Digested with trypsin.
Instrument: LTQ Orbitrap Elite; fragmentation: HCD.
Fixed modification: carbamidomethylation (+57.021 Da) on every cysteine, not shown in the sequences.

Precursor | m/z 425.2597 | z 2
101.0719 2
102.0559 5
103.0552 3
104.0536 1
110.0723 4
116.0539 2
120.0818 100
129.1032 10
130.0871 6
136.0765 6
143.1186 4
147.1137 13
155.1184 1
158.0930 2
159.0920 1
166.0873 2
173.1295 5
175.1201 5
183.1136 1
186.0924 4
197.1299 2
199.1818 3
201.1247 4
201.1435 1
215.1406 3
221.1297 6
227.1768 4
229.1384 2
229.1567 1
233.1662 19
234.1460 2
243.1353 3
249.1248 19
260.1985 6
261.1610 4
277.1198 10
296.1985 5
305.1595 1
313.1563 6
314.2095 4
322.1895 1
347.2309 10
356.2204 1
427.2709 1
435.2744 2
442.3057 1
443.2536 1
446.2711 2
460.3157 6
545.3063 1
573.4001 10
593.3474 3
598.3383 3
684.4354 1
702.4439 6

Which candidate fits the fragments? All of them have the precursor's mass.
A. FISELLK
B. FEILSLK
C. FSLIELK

B

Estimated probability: 0.99
Interpreted peaks: 102.06 [imm(E)] | 120.08 [imm(F)] | 129.10 [y1-18] | 130.09 [y1-17] | 147.11 [y1] | 173.13 [int(LS-28)] | 183.11 [int(LS-18)] | 199.18 [int(IL-28)] | 201.12 [int(LS)] | 215.14 [int(EI-28)] | 227.18 [int(IL)] | 243.14 [int(EI)] | 249.12 [a2] | 260.20 [y2] | 277.12 [b2] | 296.20 [int(ILS-18)] | 314.21 [int(ILS)] | 347.23 [y3] | 356.22 [int(EIL)] | 442.31 [y4-18] | 443.25 [int(EILS)] | 460.32 [y4] | 573.40 [y5] | 684.44 [y6-18] | 702.44 [y6]